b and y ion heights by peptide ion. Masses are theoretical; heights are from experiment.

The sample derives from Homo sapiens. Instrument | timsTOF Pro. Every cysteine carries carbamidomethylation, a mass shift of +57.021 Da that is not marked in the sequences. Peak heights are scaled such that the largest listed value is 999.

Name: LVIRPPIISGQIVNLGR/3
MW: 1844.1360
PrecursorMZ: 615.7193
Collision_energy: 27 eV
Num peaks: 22
345.224 695 y3+
395.271 485 b7++
459.267 228 y4+
482.345 200 b4+
495.329 999 b9++
528.812 457 y10++
558.336 771 y5+
579.398 323 b5+
587.869 438 b11++
671.420 580 y6+
682.406 628 y13++
750.967 438 b14++
760.457 628 y14++
789.535 533 b7+
799.478 219 y7+
856.500 86 y8+
902.619 228 b8+
943.532 380 y9+
989.651 295 b9+
1046.672 181 b10+
1056.616 352 y10+
1174.731 409 b11+

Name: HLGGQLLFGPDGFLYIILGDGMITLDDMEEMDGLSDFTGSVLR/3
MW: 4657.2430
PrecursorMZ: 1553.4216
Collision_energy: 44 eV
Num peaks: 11
474.303 115 y4+
531.325 833 y5+
632.373 666 y6+
670.343 999 b13++
981.500 243 y9+
1094.584 512 y10+
1214.640 282 b23++
1265.164 384 b24++
1266.632 346 y12+
1397.673 359 y13+
1452.763 128 b14+

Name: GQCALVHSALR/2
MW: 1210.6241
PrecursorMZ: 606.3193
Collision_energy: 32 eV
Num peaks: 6
346.118 444 b3+
446.272 999 y4+
583.331 200 y5+
682.399 932 y6+
795.484 866 y7+
866.521 555 y8+

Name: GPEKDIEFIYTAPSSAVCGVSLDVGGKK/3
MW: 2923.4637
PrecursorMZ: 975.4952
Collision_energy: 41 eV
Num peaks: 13
527.246 587 b5+
560.295 428 y11++
780.906 619 y16++
803.462 174 y8+
916.441 365 b8+
948.480 602 y19++
1005.022 999 y20++
1029.525 174 b9+
1119.583 555 y11+
1219.083 539 b23++
1364.673 143 b12+
1560.805 159 y16+
1635.790 317 b15+